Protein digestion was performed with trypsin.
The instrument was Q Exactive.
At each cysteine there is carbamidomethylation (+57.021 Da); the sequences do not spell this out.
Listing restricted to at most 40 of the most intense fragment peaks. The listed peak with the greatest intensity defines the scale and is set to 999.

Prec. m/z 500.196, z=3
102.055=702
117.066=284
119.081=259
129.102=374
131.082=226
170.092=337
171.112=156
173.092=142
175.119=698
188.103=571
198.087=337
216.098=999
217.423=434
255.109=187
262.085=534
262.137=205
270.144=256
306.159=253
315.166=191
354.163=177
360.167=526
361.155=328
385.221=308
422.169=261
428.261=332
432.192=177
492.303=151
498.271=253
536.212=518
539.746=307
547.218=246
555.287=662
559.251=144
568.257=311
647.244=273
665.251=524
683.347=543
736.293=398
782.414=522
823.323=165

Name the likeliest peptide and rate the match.
TCVADESAENCDK (almost certain)

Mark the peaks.
mz,ion
102.055,imm(E)
129.102,y1-H2O
262.085,b2
262.137,y2
361.155,b3
422.169,y3
432.192,b4
536.212,y4
547.218,b5
647.244,y5-H2O
665.251,y5
736.293,y6
823.323,y7

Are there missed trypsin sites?
The peptide contains none.

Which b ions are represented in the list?
b2, b3, b4 and b5.

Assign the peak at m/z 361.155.
m/z 361.155, ion b3, the first 3 residues (TCV), charge 1+.